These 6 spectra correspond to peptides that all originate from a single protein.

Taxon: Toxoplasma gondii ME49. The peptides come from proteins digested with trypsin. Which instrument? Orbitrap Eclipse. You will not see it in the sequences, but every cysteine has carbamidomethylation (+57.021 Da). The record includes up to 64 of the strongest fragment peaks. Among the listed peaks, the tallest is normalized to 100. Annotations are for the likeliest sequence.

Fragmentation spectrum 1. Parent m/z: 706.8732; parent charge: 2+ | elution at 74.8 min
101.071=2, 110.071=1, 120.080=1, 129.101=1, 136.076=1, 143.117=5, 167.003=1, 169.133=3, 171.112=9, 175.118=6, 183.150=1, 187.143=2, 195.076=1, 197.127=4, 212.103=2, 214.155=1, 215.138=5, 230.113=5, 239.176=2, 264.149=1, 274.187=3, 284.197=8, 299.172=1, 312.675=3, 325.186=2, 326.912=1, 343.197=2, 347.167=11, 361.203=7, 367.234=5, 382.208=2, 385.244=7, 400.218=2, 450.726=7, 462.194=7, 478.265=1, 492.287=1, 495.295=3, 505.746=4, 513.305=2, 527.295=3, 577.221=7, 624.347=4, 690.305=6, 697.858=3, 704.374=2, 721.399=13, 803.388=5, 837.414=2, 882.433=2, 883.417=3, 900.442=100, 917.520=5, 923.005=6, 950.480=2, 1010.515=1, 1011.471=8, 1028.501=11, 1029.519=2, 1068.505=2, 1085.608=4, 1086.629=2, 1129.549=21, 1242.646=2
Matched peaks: y1 at 175.12 | y3 at 347.17 | y4 at 462.19 | y5 at 577.22 | y6 at 690.31 | y7 at 803.39 | y8 at 900.44 | y8^2+ at 450.73 | y9 at 1028.50 | y10 at 1129.55 | b2 at 171.11 | b3 at 284.20 | b4 at 385.24 | b5 at 513.31 | y8-H2O at 882.43 | y8-NH3 at 883.42 | y9-NH3 at 1011.47 | y9-H2O^2+ at 505.75 | b4-H2O at 367.23 | b5-H2O at 495.30 | a2 at 143.12 | int LT-CO at 187.14 | int LT-H2O at 197.13 | int TQ-H2O at 212.10 | int LT at 215.14 | int TQ at 230.11 | int LTQ-H2O at 325.19 | int LTQ at 343.20 | immonium Q at 101.07
Candidate sequences:
* GLLTQPLLDDGDR (prob. 99%)

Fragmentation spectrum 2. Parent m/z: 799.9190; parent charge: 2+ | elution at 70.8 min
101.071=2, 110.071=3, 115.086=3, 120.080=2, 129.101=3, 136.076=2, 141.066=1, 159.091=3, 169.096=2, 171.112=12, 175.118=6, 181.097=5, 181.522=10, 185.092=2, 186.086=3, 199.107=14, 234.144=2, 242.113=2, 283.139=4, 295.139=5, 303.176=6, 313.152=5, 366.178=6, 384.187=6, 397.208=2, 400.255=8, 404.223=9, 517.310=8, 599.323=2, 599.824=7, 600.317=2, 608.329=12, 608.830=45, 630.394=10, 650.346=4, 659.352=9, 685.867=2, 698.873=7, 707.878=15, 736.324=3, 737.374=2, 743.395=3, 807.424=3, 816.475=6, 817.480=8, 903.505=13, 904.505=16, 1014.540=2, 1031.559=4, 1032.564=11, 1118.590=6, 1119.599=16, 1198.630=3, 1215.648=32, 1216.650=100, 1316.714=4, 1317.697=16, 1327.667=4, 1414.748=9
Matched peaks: y1 at 175.12 | y3 at 303.18 | y4 at 404.22 | y5 at 517.31 | y6 at 630.39 | y7 at 816.48 | y8 at 903.51 | y9 at 1031.56 | y10 at 1118.59 | y11 at 1215.65 | y11^2+ at 608.33 | y12 at 1316.71 | b3 at 186.09 | b4 at 283.14 | b5 at 384.19 | y9-NH3 at 1014.54 | y11-NH3 at 1198.63 | y11-H2O^2+ at 599.32 | y11-NH3^2+ at 599.82 | y12-NH3^2+ at 650.35 | y13-NH3^2+ at 698.87 | b5-H2O at 366.18 | int PSQ-H2O at 295.14 | int PSQ at 313.15 | immonium Q at 101.07 | immonium W at 159.09
Candidate sequences:
* GGAPTPSQSWLLTGAR (prob. 99%)

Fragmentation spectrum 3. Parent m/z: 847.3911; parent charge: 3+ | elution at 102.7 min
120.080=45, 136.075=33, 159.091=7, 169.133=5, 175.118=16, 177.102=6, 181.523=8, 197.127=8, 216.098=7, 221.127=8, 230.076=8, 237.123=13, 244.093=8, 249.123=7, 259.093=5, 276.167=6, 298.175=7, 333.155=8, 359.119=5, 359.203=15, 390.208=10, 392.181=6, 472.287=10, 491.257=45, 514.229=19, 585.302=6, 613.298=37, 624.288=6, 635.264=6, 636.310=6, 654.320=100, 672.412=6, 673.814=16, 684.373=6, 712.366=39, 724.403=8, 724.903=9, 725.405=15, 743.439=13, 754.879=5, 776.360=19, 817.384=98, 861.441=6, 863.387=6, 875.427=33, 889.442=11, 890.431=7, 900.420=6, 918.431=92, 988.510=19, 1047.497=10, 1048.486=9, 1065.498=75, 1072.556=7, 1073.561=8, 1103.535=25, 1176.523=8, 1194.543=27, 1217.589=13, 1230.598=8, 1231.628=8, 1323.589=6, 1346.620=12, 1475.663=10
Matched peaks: y1 at 175.12 | y2 at 276.17 | y3 at 390.21 | y4 at 491.26 | y5 at 654.32 | y6 at 817.38 | y7 at 918.43 | y8 at 1065.50 | y9 at 1194.54 | y10 at 1323.59 | b2 at 197.13 | b3 at 298.18 | b5 at 613.30 | b6 at 712.37 | b7 at 875.43 | b8 at 988.51 | b9 at 1103.54 | b10 at 1217.59 | b11 at 1346.62 | b12 at 1475.66 | y4-H2O^2+ at 237.12 | y5-H2O at 636.31 | y7-H2O at 900.42 | y8-H2O at 1047.50 | y9-H2O at 1176.52 | a2 at 169.13 | a5 at 585.30 | a6 at 684.37 | int TN at 216.10 | int FT-CO at 221.13 | int DN at 230.08 | int NE at 244.09 | int FT at 249.12 | int EE at 259.09 | int DNE at 359.12 | int EVY at 392.18 | int PTWE at 514.23 | int PTWEVY at 776.36 | immonium F at 120.08 | immonium Y at 136.08 | immonium W at 159.09
Candidate sequences:
* VPTWEVYLDNEEFTYYTNTR (prob. 99%)
Likely also present: FAPTTTTTSVAMVSADDVASLLPSR (3+, m/z 846.76): y3 at 359.20 | y4 at 472.29 | y7 at 743.44 | y10 at 1072.56

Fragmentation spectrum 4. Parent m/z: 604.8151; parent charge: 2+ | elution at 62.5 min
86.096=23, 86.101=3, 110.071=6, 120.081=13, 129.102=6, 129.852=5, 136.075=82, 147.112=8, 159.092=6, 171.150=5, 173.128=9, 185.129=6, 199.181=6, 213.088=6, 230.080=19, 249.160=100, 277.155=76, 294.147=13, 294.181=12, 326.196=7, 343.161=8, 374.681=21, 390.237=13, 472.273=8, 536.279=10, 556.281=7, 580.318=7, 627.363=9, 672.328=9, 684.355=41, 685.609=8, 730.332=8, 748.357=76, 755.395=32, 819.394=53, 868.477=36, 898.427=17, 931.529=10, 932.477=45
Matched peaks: y1 at 147.11 | y2 at 294.15 | y4 at 536.28 | y6 at 748.36 | y6^2+ at 374.68 | y7 at 819.39 | y8 at 932.48 | b2 at 277.16 | b3 at 390.24 | y1-H2O at 129.10 | y6-CH4SO at 684.36 | y7-CH4SO at 755.40 | y8-CH4SO at 868.48 | a2 at 249.16 | int IA at 185.13 | int PD at 213.09 | immonium L/I at 86.10 | immonium Y at 136.08
Candidate sequences:
* YLIAPDELM[Oxidation]K (prob. 99%)

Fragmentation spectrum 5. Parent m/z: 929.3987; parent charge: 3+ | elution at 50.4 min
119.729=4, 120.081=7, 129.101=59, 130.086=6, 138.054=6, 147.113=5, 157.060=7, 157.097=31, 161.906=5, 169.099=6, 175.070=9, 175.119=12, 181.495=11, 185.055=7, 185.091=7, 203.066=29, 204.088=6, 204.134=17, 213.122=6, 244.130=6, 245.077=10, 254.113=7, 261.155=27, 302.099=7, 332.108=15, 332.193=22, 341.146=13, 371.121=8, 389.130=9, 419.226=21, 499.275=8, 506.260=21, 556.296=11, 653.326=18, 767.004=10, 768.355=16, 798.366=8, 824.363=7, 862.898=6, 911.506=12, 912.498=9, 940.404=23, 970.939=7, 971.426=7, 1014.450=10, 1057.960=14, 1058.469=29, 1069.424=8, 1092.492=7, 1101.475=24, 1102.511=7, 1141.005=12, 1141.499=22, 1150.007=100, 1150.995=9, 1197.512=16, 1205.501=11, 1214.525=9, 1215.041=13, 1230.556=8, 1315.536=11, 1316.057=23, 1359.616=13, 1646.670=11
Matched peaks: y1 at 147.11 | y2 at 204.13 | y3 at 261.16 | y4 at 332.19 | y5 at 419.23 | y6 at 506.26 | y7 at 653.33 | y8 at 768.36 | y10 at 940.40 | y13 at 1197.51 | y16^2+ at 798.37 | y17^2+ at 862.90 | y19^2+ at 970.94 | y20^2+ at 1014.45 | y21^2+ at 1057.96 | y22^2+ at 1101.48 | y23^2+ at 1150.01 | y24^2+ at 1214.53 | y26^2+ at 1315.54 | b2 at 157.10 | b3 at 244.13 | y1-NH3 at 130.09 | y23-H2O^2+ at 1141.01 | y23-NH3^2+ at 1141.50 | y24-H2O^2+ at 1205.50 | b4-H2O at 341.15 | a2 at 129.10 | int SS-H2O at 157.06 | int SS at 175.07 | int SD-H2O at 185.06 | int PS at 185.09 | int SD at 203.07 | int DE at 245.08 | int EGD at 302.10 | int SDE at 332.11 | immonium F at 120.08 | y21^2+ isotope at 1058.47
Candidate sequences:
* GVSDEPSSSSEERELGAEGDDFSSAGGK (prob. 99%)

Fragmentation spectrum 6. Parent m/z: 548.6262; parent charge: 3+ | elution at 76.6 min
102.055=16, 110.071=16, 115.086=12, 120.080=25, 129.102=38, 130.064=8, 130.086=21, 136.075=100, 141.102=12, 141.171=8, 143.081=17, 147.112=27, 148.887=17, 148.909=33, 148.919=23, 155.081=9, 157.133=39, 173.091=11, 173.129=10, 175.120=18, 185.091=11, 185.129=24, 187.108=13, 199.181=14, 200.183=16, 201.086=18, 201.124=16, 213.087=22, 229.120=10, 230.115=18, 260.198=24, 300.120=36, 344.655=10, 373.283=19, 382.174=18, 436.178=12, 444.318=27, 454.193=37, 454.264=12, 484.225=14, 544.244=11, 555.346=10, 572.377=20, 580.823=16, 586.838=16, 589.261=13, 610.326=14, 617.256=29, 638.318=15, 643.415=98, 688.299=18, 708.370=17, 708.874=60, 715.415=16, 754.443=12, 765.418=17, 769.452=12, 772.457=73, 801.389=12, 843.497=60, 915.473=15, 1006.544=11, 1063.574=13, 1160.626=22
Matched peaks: y1 at 147.11 | y2 at 260.20 | y3 at 373.28 | y4 at 444.32 | y5 at 572.38 | y6 at 643.42 | y7 at 772.46 | y8 at 843.50 | y9 at 1006.54 | y10 at 1063.57 | y11 at 1160.63 | y11^2+ at 580.82 | b2 at 185.13 | b7 at 638.32 | b8 at 801.39 | y1-H2O at 129.10 | y1-NH3 at 130.09 | y5-NH3 at 555.35 | y7-H2O at 754.44 | a2 at 157.13 | int PG at 155.08 | int AE-CO at 173.09 | int SP at 185.09 | int AE at 201.09 | int PD at 213.09 | int PDS at 300.12 | int PDSPG at 454.19 | int PGYAEA at 589.26 | int PDSPGY at 617.26 | immonium E at 102.06 | immonium Y at 136.08
Candidate sequences:
* LAPDSPGYAEAQALLK (prob. 99%)

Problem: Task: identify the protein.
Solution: Vacuolar transporter chaperone complex subunit 2 (vtc2, A0A125YS36).

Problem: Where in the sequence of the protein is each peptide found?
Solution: LAPDSPGYAEAQALLK (112-127), GVSDEPSSSSEERELGAEGDDFSSAGGK (167-194), YLIAPDELMK (401-410), VPTWEVYLDNEEFTYYTNTR (481-500), GLLTQPLLDDGDR (976-988), GGAPTPSQSWLLTGAR (999-1014).

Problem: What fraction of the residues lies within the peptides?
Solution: 103 of 1308 amino acid residues (8%).